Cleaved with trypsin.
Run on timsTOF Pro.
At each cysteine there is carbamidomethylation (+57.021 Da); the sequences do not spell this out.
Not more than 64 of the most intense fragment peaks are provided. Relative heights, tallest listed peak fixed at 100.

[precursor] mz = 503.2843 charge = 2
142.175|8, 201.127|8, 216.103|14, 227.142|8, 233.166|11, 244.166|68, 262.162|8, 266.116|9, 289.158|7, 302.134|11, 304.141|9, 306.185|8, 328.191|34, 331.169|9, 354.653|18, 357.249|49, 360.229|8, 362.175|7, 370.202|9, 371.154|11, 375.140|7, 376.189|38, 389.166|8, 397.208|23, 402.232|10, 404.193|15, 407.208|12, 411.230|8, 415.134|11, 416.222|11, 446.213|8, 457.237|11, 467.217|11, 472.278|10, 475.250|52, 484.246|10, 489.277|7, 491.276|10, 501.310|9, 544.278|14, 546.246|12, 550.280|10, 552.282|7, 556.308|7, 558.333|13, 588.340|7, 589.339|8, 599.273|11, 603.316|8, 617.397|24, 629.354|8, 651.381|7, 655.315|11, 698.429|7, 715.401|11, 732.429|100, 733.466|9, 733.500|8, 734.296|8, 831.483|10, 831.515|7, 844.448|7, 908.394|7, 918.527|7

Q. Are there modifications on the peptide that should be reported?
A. None to report.

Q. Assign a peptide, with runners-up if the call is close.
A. SSVDLFLPK [0.99]

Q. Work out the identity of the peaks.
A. 244.166 is y2; 357.249 is y3; 617.397 is y5; 732.429 is y6; 831.483 is y7; 918.527 is y8; 389.166 is b4; 227.142 is y2-NH3; 715.401 is y6-NH3; 371.154 is b4-H2O; 484.246 is b5-H2O; 302.134 is int(SVD); 376.189 is int(DLF); 475.250 is int(VDLF)

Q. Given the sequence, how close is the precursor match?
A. The calculated m/z is 503.2844, so the error is -0.2 ppm.

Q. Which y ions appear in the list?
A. y2, y3, y5, y6, y7 and y8.

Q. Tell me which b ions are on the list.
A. b4.